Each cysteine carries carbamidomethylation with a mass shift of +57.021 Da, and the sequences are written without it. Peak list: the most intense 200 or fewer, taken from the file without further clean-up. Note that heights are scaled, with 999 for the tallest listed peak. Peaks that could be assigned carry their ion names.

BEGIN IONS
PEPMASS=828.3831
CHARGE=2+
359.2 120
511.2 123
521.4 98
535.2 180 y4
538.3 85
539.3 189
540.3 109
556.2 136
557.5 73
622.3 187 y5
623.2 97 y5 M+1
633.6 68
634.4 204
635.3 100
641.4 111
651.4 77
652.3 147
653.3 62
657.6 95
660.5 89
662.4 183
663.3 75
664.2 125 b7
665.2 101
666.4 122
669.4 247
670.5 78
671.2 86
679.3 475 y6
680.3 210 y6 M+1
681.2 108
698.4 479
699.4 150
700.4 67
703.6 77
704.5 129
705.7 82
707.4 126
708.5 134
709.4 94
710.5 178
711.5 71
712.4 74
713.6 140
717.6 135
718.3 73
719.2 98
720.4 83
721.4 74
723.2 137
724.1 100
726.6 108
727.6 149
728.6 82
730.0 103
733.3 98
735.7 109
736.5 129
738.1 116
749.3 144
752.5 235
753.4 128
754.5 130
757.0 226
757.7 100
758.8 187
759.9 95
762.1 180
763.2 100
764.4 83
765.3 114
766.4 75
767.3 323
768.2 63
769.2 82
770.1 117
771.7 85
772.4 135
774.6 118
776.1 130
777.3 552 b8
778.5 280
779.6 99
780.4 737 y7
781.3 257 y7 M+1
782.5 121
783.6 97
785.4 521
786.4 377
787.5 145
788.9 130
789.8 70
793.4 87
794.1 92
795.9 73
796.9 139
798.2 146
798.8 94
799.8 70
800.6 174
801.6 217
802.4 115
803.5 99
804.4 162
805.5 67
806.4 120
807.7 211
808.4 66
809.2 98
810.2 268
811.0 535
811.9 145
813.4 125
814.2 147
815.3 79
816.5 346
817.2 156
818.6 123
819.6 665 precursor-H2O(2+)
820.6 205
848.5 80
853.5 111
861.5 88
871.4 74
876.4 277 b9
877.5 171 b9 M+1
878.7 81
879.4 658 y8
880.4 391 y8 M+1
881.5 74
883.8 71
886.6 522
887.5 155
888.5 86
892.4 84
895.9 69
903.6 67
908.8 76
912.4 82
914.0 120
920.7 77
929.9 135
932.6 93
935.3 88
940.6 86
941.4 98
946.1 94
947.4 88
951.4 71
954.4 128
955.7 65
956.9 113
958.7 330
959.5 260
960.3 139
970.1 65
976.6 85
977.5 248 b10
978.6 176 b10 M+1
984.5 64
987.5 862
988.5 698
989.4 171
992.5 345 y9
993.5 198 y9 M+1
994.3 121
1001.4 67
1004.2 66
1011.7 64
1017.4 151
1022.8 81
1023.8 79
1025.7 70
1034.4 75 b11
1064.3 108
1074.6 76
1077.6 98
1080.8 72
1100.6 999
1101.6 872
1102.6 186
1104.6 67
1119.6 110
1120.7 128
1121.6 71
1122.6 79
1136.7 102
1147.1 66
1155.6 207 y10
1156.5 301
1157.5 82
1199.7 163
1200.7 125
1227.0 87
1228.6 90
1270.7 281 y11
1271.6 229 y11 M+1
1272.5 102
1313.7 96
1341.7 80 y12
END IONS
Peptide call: AGDAADYIVTGSWSDK
Confidence in the match: 99%
Alternative assignments: none
Modified residues: none | Formula: C72H106N18O27 | Theoretical neutral mass: 1654.7475 Da | Matched intensity: 21% | Taxon: Ceratopteris richardii | Measured neutral mass: 1654.752 Da

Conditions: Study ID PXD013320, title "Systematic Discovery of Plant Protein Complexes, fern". Organism of origin: Ceratopteris richardii. Experimental condition: run type: fraction series; material: frond extract; extract: native extract, size exclusion chromatography. Digestion was done with trypsin. Mass spectrometer: Orbitrap Fusion. The fragment scans are low resolution (about ±0.5 m/z).